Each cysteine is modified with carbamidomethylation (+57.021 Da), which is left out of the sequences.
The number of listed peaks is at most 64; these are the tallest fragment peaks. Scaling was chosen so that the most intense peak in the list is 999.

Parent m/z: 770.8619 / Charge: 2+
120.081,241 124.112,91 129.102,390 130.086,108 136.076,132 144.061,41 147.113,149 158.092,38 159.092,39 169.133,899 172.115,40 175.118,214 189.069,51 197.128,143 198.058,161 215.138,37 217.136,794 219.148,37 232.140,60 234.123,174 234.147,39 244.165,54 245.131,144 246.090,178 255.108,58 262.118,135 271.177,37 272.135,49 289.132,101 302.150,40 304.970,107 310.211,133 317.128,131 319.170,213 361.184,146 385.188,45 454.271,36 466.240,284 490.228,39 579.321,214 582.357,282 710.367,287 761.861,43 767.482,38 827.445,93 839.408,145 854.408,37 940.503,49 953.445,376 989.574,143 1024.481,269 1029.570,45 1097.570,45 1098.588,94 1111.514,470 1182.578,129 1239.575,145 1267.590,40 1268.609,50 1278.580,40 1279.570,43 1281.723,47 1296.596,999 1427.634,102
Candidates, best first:
1. IMGGASANEMLFSGR [99%]
Chemical formula: C64H105N19O21S2
Theoretical neutral mass: 1539.7174 Da
Error: -5.3 ppm
Share of listed intensity explained: 55%
Protein's organism: Mus musculus
Identified fragments: 120.081 immonium F; 158.092 y1-NH3; 175.118 y1; 189.069 int(MG); 217.136 a2; 232.140 y2; 245.131 b2; 246.090 int(MGG); 302.150 b3; 317.128 int(MGGA); 319.170 y3; 466.240 y4; 579.321 y5; 710.367 y6; 761.861 precursor-H2O 2+; 839.408 y7; 953.445 y8; 1024.481 y9; 1111.514 y10; 1239.575 y12; 1278.580 y13-H2O; 1279.570 y13-NH3; 1296.596 y13; 1427.634 y14

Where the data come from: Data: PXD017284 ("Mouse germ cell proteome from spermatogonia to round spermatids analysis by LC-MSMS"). Origin (species): Mus musculus. Sample details: material: male germ cells; fraction: fraction 4. Cleaved with trypsin. Mass spectrometer Q Exactive HF, fragmentation HCD.